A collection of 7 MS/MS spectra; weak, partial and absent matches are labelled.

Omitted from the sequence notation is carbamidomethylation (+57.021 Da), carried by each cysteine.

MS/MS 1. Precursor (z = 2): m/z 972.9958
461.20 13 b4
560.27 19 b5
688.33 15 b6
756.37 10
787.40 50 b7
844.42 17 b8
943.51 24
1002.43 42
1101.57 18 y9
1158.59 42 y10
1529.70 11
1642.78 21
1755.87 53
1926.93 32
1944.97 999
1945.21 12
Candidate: SPFEVQVGPEAGMQK[hydroxyisobutyryl]VR [very low, 30%]

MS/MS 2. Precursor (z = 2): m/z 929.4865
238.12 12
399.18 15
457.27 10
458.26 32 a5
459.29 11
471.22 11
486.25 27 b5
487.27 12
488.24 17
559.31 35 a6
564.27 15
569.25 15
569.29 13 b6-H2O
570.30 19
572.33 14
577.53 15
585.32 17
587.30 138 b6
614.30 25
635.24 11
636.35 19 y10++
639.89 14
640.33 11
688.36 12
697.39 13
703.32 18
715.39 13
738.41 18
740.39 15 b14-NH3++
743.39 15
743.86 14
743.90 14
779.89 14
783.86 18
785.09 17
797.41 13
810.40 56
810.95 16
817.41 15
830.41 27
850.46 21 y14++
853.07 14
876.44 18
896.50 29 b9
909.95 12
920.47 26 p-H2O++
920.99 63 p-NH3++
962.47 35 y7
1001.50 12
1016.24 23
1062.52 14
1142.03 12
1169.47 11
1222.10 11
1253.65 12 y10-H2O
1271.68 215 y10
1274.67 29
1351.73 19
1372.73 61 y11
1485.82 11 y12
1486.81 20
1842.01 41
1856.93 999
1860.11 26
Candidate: SAVDLTPIVVEDKEEK[hydroxyisobutyryl] [very low, 35%]; SAVDLTPIVVEDK[hydroxyisobutyryl]EEK [very low, 5%]
The doubt is over which residue is modified.

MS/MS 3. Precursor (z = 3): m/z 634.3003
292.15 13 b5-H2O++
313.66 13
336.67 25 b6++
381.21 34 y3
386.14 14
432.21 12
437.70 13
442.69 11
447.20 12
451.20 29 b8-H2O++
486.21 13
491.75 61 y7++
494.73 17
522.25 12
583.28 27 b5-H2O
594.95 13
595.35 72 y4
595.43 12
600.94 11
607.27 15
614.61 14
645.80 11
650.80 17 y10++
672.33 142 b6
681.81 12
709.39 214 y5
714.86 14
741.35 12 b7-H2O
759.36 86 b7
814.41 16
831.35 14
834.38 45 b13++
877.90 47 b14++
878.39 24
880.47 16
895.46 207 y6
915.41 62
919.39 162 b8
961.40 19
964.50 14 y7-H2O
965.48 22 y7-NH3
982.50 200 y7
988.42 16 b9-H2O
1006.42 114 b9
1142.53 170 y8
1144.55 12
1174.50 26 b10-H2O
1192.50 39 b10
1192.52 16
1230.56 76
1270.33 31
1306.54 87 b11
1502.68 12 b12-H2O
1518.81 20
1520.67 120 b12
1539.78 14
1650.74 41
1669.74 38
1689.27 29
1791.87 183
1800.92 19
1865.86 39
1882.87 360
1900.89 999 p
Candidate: IRDESASCSWNK[hydroxyisobutyryl]FSK [fairly high, 90%]
Chemical formula: C81H125N23O28S | Backbone bonds with an ion: 10 of 14 | Order taken from the database: I1-S5

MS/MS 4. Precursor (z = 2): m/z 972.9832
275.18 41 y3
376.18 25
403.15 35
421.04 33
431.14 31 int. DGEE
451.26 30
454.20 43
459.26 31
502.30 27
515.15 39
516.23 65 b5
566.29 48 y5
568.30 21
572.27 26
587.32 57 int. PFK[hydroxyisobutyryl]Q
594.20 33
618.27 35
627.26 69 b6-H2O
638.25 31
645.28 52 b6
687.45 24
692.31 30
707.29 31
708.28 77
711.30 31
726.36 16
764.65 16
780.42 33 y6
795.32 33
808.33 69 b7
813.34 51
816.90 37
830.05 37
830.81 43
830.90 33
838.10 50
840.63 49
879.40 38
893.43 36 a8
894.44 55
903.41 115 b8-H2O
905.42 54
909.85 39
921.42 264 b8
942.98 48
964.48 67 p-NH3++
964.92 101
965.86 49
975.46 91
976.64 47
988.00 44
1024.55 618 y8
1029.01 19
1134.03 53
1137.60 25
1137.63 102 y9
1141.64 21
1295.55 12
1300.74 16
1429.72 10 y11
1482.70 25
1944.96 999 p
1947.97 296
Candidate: TIDGEEYIPFK[hydroxyisobutyryl]QYAGK [low, 40%]

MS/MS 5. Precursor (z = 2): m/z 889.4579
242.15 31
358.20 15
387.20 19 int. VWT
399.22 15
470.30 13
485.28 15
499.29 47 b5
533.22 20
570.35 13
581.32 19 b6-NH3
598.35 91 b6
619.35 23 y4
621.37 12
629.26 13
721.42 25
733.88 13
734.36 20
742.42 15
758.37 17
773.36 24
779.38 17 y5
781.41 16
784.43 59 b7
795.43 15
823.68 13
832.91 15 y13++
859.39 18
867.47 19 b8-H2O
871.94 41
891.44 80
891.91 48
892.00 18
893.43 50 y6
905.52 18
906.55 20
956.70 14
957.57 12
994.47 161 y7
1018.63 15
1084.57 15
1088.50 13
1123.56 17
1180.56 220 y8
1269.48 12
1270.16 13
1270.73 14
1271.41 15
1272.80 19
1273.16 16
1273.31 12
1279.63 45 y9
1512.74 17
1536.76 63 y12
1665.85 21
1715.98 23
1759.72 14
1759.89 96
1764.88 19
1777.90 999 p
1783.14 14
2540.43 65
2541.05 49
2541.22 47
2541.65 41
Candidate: LQSGLVWTNCW[Dioxidation]LIR [fairly high, 85%]
Chemical formula: C80H124N22O22S | Backbone bonds with an ion: 8 of 13 | Order taken from the database: S3-L5, W11-R14

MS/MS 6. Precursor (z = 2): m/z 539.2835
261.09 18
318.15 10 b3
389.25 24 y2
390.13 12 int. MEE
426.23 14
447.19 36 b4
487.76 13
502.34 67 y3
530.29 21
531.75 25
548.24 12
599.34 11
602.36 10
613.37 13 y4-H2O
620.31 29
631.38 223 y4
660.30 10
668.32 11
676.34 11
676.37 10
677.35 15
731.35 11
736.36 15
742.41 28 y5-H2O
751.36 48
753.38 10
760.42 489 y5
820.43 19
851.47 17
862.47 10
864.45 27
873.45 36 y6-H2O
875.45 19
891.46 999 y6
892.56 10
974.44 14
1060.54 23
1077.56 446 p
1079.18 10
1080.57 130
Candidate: SVMEELK[hydroxyisobutyryl]R [fairly high, 90%]
Chemical formula: C45H80N12O16S | Backbone bonds with an ion: 5 of 7 | Order taken from the database: S1-V2, K7-R8

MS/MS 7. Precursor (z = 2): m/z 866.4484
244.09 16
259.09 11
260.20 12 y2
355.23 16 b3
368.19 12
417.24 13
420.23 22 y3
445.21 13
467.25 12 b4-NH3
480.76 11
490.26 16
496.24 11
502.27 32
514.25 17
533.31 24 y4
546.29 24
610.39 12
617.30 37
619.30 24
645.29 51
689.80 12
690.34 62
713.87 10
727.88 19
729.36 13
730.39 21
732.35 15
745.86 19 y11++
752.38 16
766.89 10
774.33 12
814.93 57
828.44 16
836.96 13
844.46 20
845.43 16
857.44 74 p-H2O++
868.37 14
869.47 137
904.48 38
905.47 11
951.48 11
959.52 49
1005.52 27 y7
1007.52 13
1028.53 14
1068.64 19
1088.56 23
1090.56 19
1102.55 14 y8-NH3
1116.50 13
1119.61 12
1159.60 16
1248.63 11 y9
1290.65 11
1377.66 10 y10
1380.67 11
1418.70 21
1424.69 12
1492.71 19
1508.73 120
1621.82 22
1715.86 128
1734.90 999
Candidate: QLLEENEEK[hydroxyisobutyryl]LCIK [low, 40%]

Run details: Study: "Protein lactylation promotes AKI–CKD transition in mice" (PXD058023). Sample organism: Mus musculus. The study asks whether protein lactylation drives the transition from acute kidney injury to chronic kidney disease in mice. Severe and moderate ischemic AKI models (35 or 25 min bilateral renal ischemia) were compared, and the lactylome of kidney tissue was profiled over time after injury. The proteins had been digested by trypsin. Analysis was carried out on timsTOF Pro. The software merged each recognised isotope cluster into one peak at charge 1.